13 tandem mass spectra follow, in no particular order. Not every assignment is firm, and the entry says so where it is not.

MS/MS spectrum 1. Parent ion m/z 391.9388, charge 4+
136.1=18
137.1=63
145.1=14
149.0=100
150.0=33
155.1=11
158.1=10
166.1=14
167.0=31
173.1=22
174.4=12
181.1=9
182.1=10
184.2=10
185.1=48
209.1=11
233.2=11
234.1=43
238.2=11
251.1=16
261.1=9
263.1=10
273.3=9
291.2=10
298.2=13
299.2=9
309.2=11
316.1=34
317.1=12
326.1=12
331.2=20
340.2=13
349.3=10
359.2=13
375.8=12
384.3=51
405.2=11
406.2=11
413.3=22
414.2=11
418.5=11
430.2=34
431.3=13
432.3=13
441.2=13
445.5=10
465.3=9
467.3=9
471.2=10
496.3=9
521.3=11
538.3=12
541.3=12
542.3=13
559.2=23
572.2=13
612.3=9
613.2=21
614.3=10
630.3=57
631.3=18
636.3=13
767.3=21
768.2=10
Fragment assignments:
| m/z | ion |
|---|---|
| 185.1 | y1 |
| 316.1 | y2 |
| 430.2 | y3 |
| 559.2 | y4 |
| 630.3 | y5 |
| 767.3 | y6 |
| 384.3 | y6 2+ |
| 238.2 | b2 |
| 309.2 | b3 |
| 155.1 | b3 2+ |
| 538.3 | b5 |
| 167.0 | y1-H2O |
| 541.3 | y4-H2O |
| 612.3 | y5-H2O |
| 613.2 | y5-NH3 |
| 291.2 | b3-H2O |
| 405.2 | b4-H2O |
| 521.3 | b5-NH3 |
| 431.3 | y3 isotope |
| 614.3 | y5-NH3 isotope |
| 631.3 | y5 isotope |
| 768.2 | y6 isotope |
Candidate: K(+8.01)TANDM(+15.99)IHAENMR(+10.01)
Conf.: 99%

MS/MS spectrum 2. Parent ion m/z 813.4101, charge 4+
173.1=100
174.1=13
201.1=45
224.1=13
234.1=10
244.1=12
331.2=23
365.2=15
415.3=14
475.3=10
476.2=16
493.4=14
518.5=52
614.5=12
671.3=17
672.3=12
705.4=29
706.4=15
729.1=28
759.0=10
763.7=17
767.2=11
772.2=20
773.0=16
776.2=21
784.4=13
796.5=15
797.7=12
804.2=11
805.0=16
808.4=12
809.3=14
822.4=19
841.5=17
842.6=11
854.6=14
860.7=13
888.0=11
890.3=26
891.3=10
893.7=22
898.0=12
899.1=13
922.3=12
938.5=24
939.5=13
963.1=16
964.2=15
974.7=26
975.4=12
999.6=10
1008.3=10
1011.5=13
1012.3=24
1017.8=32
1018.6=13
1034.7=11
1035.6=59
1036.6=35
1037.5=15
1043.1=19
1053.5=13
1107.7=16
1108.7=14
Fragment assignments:
| m/z | ion |
|---|---|
| 365.2 | y3 |
| 493.4 | y4 |
| 705.4 | y6 |
| 841.5 | y7 |
| 938.5 | y8 |
| 1035.6 | y9 |
| 518.5 | y9 2+ |
| 729.1 | y13 2+ |
| 1043.1 | y18 2+ |
| 1107.7 | y19 2+ |
| 1017.8 | y26 3+ |
| 201.1 | b2 |
| 854.6 | b14 2+ |
| 898.0 | b15 2+ |
| 475.3 | y4-H2O |
| 476.2 | y4-NH3 |
| 173.1 | a2 |
| 706.4 | y6 isotope |
| 842.6 | y7 isotope |
| 939.5 | y8 isotope |
| 1036.6 | y9 isotope |
Candidate: SLENETLNK(+8.01)EEDC(+57.02)HSPTSK(+8.01)PPK(+8.01)PDQPLK(+8.01)
Conf.: 99%

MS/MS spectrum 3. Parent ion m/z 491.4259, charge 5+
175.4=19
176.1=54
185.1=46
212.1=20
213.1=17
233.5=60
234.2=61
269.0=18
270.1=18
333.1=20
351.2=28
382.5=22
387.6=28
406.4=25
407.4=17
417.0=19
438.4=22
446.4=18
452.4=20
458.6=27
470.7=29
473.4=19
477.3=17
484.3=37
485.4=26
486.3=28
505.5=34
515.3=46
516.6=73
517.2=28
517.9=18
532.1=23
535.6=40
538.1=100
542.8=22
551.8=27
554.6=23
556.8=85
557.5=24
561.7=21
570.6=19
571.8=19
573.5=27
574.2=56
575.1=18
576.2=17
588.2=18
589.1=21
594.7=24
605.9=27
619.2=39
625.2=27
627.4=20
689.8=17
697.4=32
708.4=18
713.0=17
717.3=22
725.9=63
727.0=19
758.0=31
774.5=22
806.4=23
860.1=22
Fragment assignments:
| m/z | ion |
|---|---|
| 185.1 | y1 |
| 351.2 | y2 |
| 176.1 | y2 2+ |
| 515.3 | y9 2+ |
| 758.0 | y14 2+ |
| 505.5 | y14 3+ |
| 806.4 | y15 2+ |
| 538.1 | y15 3+ |
| 517.2 | b5 |
| 574.2 | b6 |
| 713.0 | b16 2+ |
| 333.1 | y2-H2O |
| 575.1 | b6 isotope |
Candidate: APK(+8.01)PDGPGGGPGGSHM(+15.99)GGNYGDDR(+10.01)R(+10.01)
Conf.: 99%

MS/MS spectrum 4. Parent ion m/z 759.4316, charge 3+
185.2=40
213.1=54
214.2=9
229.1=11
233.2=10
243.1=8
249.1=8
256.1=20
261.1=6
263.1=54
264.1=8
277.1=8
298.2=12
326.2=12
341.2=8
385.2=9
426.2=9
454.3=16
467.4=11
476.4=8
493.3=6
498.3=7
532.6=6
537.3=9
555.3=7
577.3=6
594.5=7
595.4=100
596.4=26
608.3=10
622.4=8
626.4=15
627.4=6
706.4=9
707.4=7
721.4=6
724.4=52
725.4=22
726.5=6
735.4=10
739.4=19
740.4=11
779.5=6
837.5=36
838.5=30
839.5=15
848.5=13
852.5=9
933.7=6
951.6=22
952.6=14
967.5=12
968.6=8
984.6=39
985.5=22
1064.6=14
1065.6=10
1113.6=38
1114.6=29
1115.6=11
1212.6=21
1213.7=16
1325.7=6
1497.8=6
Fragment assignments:
| m/z | ion |
|---|---|
| 185.2 | y1 |
| 256.1 | y2 |
| 385.2 | y3 |
| 498.3 | y4 |
| 595.4 | y5 |
| 724.4 | y6 |
| 837.5 | y7 |
| 984.6 | y8 |
| 1113.6 | y9 |
| 1212.6 | y10 |
| 1325.7 | y11 |
| 1497.8 | y13 |
| 213.1 | b2 |
| 326.2 | b3 |
| 779.5 | b8 |
| 951.6 | b10 |
| 476.4 | b10 2+ |
| 1064.6 | b11 |
| 577.3 | y5-H2O |
| 706.4 | y6-H2O |
| 933.7 | b10-H2O |
| 467.4 | b10-H2O 2+ |
| 852.5 | a9 |
| 298.2 | a3 or y5 2+ |
| 596.4 | y5 isotope |
| 725.4 | y6 isotope |
| 952.6 | b10 isotope |
| 985.5 | y8 isotope |
| 1065.6 | b11 isotope |
| 1114.6 | y9 isotope |
| 1213.7 | y10 isotope |
Candidate: VLLPEGGITAIVEFLEPLEAR(+10.01)
Conf.: 99%

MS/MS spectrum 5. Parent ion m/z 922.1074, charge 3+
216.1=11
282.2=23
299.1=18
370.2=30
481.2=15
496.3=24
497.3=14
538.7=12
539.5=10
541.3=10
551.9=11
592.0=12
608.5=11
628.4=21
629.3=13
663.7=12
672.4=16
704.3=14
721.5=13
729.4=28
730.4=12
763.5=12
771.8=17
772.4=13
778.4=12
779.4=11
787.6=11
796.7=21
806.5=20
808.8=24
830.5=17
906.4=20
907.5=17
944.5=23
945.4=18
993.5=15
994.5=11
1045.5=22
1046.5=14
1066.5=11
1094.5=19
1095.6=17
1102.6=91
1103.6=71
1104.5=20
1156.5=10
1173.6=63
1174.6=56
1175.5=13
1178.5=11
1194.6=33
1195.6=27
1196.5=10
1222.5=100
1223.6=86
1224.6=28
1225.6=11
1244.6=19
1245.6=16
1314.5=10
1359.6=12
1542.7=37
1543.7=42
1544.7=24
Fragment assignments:
| m/z | ion |
|---|---|
| 282.2 | y2 |
| 541.3 | y5 |
| 628.4 | y6 |
| 729.4 | y7 |
| 830.5 | y8 |
| 944.5 | y9 |
| 1045.5 | y10 |
| 1102.6 | y11 |
| 551.9 | y11 2+ |
| 1173.6 | y12 |
| 1244.6 | y13 |
| 1542.7 | y16 |
| 771.8 | y16 2+ |
| 216.1 | b2 |
| 496.3 | b4 |
| 721.5 | b6 |
| 778.4 | b7 |
| 906.4 | b8 |
| 993.5 | b9 |
| 1094.5 | b10 |
| 1222.5 | b11 |
| 796.7 | b15 2+ |
| 1156.5 | y12-NH3 |
| 787.6 | b15-H2O 2+ |
| 1194.6 | a11 |
| 704.3 | b13 2+ or b6-NH3 |
| 730.4 | y7 isotope |
| 994.5 | b9 isotope |
| 1046.5 | y10 isotope |
| 1103.6 | y11 isotope |
| 1174.6 | y12 isotope |
| 1223.6 | b11 isotope |
| 1245.6 | y13 isotope |
| 1543.7 | y16 isotope |
Candidate: SQNR(+10.01)PQGQSTQPSNAAGTNTTSASTPR(+10.01)
Conf.: 99%

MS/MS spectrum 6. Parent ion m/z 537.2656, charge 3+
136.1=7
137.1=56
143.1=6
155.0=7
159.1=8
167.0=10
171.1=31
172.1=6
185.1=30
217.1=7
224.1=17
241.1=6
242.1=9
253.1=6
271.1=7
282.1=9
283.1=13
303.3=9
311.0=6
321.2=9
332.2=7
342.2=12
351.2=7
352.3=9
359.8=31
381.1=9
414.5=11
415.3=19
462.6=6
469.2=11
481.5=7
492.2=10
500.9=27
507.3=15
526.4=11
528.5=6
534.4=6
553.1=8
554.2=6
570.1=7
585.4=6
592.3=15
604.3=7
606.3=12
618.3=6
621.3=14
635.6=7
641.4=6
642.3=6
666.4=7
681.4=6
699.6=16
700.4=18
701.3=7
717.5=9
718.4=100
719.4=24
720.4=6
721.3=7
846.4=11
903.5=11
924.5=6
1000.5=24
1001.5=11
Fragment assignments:
| m/z | ion |
|---|---|
| 185.1 | y1 |
| 321.2 | y2 |
| 507.3 | y4 |
| 621.3 | y5 |
| 718.4 | y6 |
| 359.8 | y6 2+ |
| 846.4 | y7 |
| 283.1 | y7 3+ |
| 903.5 | y8 |
| 1000.5 | y9 |
| 500.9 | y9 2+ |
| 641.4 | y11 2+ |
| 171.1 | b2 |
| 242.1 | b3 |
| 167.0 | y1-H2O |
| 604.3 | y5-NH3 |
| 700.4 | y6-H2O |
| 224.1 | b3-H2O |
| 666.4 | b8-H3PO4 |
| 143.1 | a2 |
| 592.3 | y11-H3PO4 2+ or b6-H2O |
| 719.4 | y6 isotope |
| 1001.5 | y9 isotope |
Candidate: LGASNS(+79.97)PGQPNSVK(+8.01)R(+10.01)
Conf.: 98%

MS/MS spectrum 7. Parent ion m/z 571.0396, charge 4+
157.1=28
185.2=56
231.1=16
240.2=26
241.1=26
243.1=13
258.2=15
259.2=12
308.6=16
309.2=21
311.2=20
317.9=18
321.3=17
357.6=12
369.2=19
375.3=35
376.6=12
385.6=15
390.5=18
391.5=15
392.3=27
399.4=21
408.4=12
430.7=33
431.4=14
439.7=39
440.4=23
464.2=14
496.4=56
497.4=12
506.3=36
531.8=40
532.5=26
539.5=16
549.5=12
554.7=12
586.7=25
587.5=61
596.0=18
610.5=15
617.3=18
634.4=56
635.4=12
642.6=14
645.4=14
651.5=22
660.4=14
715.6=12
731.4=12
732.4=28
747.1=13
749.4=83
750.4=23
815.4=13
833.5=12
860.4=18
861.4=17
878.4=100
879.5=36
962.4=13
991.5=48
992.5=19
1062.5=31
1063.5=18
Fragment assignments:
| m/z | ion |
|---|---|
| 185.2 | y1 |
| 321.3 | y2 |
| 392.3 | y3 |
| 506.3 | y4 |
| 634.4 | y5 |
| 317.9 | y5 2+ |
| 749.4 | y6 |
| 375.3 | y6 2+ |
| 878.4 | y7 |
| 439.7 | y7 2+ |
| 991.5 | y8 |
| 496.4 | y8 2+ |
| 1062.5 | y9 |
| 531.8 | y9 2+ |
| 596.0 | y10 2+ |
| 660.4 | y11 2+ |
| 645.4 | b5 |
| 732.4 | b6 |
| 833.5 | b7 |
| 962.4 | b8 |
| 610.5 | b10 2+ |
| 731.4 | y6-H2O |
| 860.4 | y7-H2O |
| 617.3 | y5-NH3 or a5 |
| 815.4 | b7-H2O or b14-H2O 2+ |
| 635.4 | y5 isotope |
| 750.4 | y6 isotope |
| 879.5 | y7 isotope |
| 992.5 | y8 isotope |
| 1063.5 | y9 isotope |
Candidate: K(+8.01)K(+8.01)EENSTEEQALEDQNAK(+8.01)R(+10.01)
Conf.: 99%

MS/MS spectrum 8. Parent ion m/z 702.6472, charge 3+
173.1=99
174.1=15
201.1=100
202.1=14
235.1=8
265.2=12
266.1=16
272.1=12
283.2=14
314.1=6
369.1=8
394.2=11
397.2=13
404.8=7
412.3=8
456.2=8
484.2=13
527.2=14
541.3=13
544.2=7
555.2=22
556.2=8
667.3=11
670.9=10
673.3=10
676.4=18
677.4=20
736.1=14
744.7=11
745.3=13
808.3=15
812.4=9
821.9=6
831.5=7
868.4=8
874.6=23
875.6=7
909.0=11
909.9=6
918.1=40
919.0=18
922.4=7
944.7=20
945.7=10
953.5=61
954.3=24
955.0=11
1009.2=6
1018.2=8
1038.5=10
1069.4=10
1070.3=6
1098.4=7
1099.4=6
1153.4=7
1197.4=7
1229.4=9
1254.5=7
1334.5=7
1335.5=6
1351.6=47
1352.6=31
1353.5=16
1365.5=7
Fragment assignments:
| m/z | ion |
|---|---|
| 283.2 | y2 |
| 412.3 | y3 |
| 541.3 | y4 |
| 677.4 | y5 |
| 808.3 | y6 |
| 404.8 | y6 2+ |
| 1038.5 | y8 |
| 1153.4 | y9 |
| 1254.5 | y10 |
| 1351.6 | y11 |
| 676.4 | y11 2+ |
| 745.3 | y12 2+ |
| 874.6 | y15 2+ |
| 918.1 | y16 2+ |
| 953.5 | y17 2+ |
| 1018.2 | y18 2+ |
| 201.1 | b2 |
| 272.1 | b3 |
| 265.2 | y2-H2O |
| 266.1 | y2-NH3 |
| 394.2 | y3-H2O |
| 1334.5 | y11-NH3 |
| 667.3 | y11-H2O 2+ |
| 736.1 | y12-H2O 2+ |
| 821.9 | y14-H2O 2+ |
| 909.0 | y16-H2O 2+ |
| 173.1 | a2 |
| 1335.5 | y11-NH3 isotope |
| 1352.6 | y11 isotope |
Candidate: AEASSGDHPTDTEMK(+8.01)EEQK(+8.01)
Conf.: 99%

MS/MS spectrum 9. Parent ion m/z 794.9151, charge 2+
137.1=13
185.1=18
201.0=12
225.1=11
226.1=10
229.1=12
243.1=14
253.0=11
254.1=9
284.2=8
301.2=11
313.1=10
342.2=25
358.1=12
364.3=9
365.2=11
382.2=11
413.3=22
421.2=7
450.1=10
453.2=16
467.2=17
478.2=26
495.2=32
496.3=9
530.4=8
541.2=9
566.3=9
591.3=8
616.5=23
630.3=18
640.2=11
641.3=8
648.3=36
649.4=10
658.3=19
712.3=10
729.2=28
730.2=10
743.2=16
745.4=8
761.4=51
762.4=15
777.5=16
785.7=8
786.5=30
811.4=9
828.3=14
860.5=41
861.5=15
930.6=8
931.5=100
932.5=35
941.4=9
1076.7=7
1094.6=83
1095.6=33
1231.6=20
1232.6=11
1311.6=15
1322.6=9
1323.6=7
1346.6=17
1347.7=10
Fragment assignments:
| m/z | ion |
|---|---|
| 185.1 | y1 |
| 284.2 | y2 |
| 421.2 | y3 |
| 478.2 | y4 |
| 591.3 | y5 |
| 648.3 | y6 |
| 761.4 | y7 |
| 860.5 | y8 |
| 931.5 | y9 |
| 1094.6 | y10 |
| 1231.6 | y11 |
| 616.5 | y11 2+ |
| 1346.6 | y12 |
| 243.1 | b2 |
| 358.1 | b3 |
| 495.2 | b4 |
| 658.3 | b5 |
| 729.2 | b6 |
| 828.3 | b7 |
| 941.4 | b8 |
| 1076.7 | y10-H2O |
| 225.1 | b2-H2O |
| 640.2 | b5-H2O |
| 712.3 | b6-NH3 |
| 811.4 | b7-NH3 |
| 467.2 | a4 |
| 630.3 | a5 |
| 496.3 | b4 isotope |
| 649.4 | y6 isotope |
| 730.2 | b6 isotope |
| 762.4 | y7 isotope |
| 861.5 | y8 isotope |
| 932.5 | y9 isotope |
| 1095.6 | y10 isotope |
| 1232.6 | y11 isotope |
| 1347.7 | y12 isotope |
Candidate: NQDHYAVLGLGHVR(+10.01)
Conf.: 99%

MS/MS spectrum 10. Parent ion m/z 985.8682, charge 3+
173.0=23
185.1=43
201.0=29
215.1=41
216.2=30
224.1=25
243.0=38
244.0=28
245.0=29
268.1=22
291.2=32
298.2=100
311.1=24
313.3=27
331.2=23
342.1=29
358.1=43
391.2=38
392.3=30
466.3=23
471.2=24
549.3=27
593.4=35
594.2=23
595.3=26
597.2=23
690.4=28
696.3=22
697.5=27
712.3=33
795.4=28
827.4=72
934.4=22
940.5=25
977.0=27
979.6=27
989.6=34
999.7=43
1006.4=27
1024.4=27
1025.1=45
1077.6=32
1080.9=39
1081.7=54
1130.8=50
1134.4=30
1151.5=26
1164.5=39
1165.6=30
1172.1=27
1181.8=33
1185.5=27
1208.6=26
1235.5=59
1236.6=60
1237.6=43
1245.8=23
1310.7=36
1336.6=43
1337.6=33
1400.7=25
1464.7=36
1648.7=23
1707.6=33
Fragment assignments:
| m/z | ion |
|---|---|
| 185.1 | y1 |
| 298.2 | y2 |
| 827.4 | y7 |
| 940.5 | y8 |
| 471.2 | y8 2+ |
| 1077.6 | y9 |
| 1164.5 | y10 |
| 1235.5 | y11 |
| 1336.6 | y12 |
| 1464.7 | y13 |
| 1648.7 | y15 |
| 593.4 | y16 3+ |
| 1024.4 | y19 2+ |
| 1080.9 | y20 2+ |
| 1130.8 | y21 2+ |
| 1245.8 | y23 2+ |
| 201.0 | b2 |
| 466.3 | b4 |
| 595.3 | b5 |
| 696.3 | b6 |
| 795.4 | b7 |
| 979.6 | b9 |
| 1236.6 | b23 2+ |
| 999.7 | b19-H2O 2+ |
| 173.0 | a2 |
| 1165.6 | y10 isotope |
| 1337.6 | y12 isotope |
Candidate: LSK(+8.01)EETVLATVQALQTASHLSQQADLR(+10.01)
Conf.: 99%

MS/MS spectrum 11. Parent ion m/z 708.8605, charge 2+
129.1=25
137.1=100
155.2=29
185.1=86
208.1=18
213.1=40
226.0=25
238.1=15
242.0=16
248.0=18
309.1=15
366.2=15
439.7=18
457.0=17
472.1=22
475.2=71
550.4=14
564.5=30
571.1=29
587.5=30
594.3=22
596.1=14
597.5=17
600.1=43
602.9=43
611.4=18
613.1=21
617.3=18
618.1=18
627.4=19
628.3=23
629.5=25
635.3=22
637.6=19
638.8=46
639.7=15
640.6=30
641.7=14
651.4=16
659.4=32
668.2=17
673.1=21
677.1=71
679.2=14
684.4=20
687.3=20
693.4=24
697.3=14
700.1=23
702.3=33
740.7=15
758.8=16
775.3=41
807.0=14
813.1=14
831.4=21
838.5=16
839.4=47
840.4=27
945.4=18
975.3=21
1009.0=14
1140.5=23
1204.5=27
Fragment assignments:
| m/z | ion |
|---|---|
| 155.2 | y1 |
| 226.0 | y2 |
| 472.1 | y4 |
| 587.5 | y5 |
| 702.3 | y6 |
| 839.4 | y7 |
| 975.3 | y8 |
| 1204.5 | y10 |
| 602.9 | y10 2+ |
| 659.4 | y11 2+ |
| 213.1 | b2 |
| 945.4 | b8 |
| 137.1 | y1-H2O |
| 208.1 | y2-H2O |
| 309.1 | b3-H2O |
| 697.3 | b6-H2O |
| 185.1 | a2 |
| 550.4 | a5 |
| 700.1 | p-H2O 2+ |
| 840.4 | y7 isotope |
Candidate: VINDK(+8.01)HDDVM(+15.99)AK(+8.01)
Conf.: 99%

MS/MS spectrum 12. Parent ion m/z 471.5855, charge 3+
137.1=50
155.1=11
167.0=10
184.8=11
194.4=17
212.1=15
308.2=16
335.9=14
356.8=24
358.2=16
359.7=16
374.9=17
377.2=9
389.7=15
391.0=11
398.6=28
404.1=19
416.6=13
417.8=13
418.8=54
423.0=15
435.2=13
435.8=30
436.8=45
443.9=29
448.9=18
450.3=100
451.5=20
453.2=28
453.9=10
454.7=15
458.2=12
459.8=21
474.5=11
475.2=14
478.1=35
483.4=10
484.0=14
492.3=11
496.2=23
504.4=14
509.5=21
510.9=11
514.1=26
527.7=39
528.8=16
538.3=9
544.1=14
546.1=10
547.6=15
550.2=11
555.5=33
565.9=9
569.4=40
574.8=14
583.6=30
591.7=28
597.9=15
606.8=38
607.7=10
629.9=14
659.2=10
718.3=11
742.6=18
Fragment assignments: no assignments
Candidate: unassigned

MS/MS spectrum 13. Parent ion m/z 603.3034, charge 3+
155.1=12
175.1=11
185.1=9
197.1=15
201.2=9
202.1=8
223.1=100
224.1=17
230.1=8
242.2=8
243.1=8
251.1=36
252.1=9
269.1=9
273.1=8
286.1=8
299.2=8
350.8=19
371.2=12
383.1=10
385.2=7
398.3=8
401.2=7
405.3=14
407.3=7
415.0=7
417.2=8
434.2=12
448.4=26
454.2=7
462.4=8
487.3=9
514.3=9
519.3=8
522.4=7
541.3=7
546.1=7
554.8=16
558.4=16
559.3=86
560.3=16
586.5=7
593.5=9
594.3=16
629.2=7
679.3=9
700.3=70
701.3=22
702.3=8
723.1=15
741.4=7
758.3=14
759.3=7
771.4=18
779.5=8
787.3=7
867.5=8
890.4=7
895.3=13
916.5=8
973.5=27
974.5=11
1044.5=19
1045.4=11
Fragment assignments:
| m/z | ion |
|---|---|
| 155.1 | y1 |
| 405.3 | y3 |
| 462.4 | y4 |
| 559.3 | y5 |
| 916.5 | y10 |
| 973.5 | y11 |
| 487.3 | y11 2+ |
| 1044.5 | y12 |
| 558.4 | y13 2+ |
| 679.3 | y17 2+ |
| 723.1 | y18 2+ |
| 779.5 | y19 2+ |
| 251.1 | b2 |
| 541.3 | y5-H2O |
| 223.1 | a2 |
| 560.3 | y5 isotope |
| 974.5 | y11 isotope |
| 1045.4 | y12 isotope |
Candidate: SYLSGGAGAAGGGGADPGNK(+8.01)K(+8.01)
Conf.: 99%

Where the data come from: The biological source of the sample is Homo sapiens. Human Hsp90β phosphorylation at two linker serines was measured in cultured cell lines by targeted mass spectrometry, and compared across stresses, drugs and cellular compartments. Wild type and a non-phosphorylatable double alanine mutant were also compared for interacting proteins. Source instrument: Orbitrap Fusion. Expect fragment mass errors of up to 0.5 m/z.